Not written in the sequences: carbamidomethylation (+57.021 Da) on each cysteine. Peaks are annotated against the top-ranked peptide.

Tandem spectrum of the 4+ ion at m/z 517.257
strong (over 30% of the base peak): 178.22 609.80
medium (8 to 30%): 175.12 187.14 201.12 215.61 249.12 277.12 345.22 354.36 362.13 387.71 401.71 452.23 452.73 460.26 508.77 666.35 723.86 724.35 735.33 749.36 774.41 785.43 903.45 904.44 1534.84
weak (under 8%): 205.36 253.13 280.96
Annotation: y1 +R = 175.12, y3 +GI = 345.22, y4 +D = 460.26, y7 +GEK = 774.41, y7^2+ = 387.71, y8 +E = 903.45, y8^2+ = 452.23, y9^2+ +I = 508.77, y11^2+ +SD = 609.80, y12^2+ +I = 666.35, y13^2+ +D = 723.86, b2 +FE = 277.12, b5 +TK(gg)D = 735.33, a2 = 249.12, internal-IS = 201.12
Sequence: FETK(gg)DISDIEGEKDGIR (secure)
Mods: a diglycine remnant of ubiquitin on K4 | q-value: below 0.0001 | From protein: Hexokinase-2 (HK2, P52789) | Residues: 334-350 | Organism: Homo sapiens

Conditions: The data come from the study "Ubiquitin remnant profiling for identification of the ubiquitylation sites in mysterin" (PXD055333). The biological source of the sample is Homo sapiens. Conditions of this sample: strain: HEK293T; material: cells; genotype: mysterin ATPase mutant (K2426A/K2775A) overexpression; extract: K-ε-GG ubiquitin remnant peptide enrichment. The enzyme used for digestion was trypsin. Instrument: Orbitrap Fusion Lumos; fragmentation: HCD.